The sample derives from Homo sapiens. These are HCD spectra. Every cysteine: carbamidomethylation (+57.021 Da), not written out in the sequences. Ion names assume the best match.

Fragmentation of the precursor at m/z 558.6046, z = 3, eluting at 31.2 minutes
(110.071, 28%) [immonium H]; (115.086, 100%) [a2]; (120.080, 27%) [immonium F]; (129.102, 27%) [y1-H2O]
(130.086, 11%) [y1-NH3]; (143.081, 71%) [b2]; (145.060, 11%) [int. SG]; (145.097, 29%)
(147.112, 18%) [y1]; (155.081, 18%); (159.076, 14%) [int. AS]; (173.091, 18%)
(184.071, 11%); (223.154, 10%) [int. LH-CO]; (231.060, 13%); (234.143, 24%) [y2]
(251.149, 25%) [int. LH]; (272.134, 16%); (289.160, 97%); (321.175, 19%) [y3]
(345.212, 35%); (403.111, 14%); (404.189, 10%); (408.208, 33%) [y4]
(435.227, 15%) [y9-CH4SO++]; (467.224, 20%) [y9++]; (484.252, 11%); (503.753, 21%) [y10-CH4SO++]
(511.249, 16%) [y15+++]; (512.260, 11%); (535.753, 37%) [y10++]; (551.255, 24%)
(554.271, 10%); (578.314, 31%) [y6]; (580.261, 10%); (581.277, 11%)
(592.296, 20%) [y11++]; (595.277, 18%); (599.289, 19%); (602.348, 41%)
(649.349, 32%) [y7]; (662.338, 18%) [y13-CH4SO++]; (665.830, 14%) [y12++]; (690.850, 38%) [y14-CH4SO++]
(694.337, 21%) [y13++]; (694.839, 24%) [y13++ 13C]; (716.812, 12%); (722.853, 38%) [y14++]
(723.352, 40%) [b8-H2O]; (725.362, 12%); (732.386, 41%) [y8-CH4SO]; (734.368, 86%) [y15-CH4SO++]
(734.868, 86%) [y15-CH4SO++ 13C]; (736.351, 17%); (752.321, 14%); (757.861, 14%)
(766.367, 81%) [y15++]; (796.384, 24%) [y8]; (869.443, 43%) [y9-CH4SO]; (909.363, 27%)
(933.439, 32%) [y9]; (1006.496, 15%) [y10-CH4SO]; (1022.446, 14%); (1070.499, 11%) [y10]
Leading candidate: AASGGFLHHM[Oxidation]AGLSSSK
Certainty: 99%
Competing matches: none
Mods: oxidation on M10
Theoretical neutral mass: 1672.7991 Da
Error: -4.3 ppm
Explained intensity: 70%
Protein: Polymerase delta-interacting protein 3 (POLDIP3, Q9BY77)
Species: Homo sapiens